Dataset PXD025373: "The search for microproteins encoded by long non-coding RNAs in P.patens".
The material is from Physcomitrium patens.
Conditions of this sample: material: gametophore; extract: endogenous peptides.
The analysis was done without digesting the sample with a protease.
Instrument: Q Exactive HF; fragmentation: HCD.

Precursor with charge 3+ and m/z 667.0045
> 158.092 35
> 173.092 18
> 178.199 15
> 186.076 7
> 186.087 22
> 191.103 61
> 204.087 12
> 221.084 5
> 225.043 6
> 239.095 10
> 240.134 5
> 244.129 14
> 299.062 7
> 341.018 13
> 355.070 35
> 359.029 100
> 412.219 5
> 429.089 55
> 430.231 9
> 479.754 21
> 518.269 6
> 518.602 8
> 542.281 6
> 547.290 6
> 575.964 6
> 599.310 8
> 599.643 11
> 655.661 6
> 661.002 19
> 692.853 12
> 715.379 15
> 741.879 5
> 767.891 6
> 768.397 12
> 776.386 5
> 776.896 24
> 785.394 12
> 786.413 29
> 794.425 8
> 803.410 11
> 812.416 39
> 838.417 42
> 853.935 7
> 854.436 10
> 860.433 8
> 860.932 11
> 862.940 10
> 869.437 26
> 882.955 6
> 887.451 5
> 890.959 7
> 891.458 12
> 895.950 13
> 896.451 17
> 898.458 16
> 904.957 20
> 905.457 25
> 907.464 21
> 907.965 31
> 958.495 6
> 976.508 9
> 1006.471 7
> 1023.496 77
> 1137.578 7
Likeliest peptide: NAPGQRAVNDPKYGTPAATA (confidence 90%)
Modified residues: none
Error: -0.1 ppm
Explained intensity: 48%
Protein's organism: Physcomitrium patens
Observed mass: 1997.992 Da
Order not shown by the fragments: N1-A2, P3-V8, N9-D10, P11-T15, P16-A17, T19-A20
Annotated peaks:
m/z 191.103: y2 +TA
m/z 430.231: y5 +PAA
m/z 976.508: y10
m/z 907.464: y18++
m/z 186.087: b2 +NA
m/z 794.425: b8
m/z 1023.496: b10 +ND
m/z 785.394: b15++
m/z 869.437: b17++ +PA
m/z 904.957: b18++ +A
m/z 173.092: y2-H2O
m/z 244.129: y3-H2O
m/z 412.219: y5-H2O
m/z 958.495: y10-H2O
m/z 479.754: y10-H2O++
m/z 898.458: y18-H2O++
m/z 1006.471: b10-NH3
m/z 776.386: b15-H2O++
m/z 860.433: b17-H2O++
m/z 860.932: b17-NH3++
m/z 895.950: b18-H2O++
m/z 896.451: b18-NH3++
m/z 158.092: a2
m/z 661.002: precursor-H2O+++
m/z 240.134: internal PAA
m/z 547.290: internal PKYGT
m/z 905.457: b18++ 13C
m/z 907.965: y18++ 13C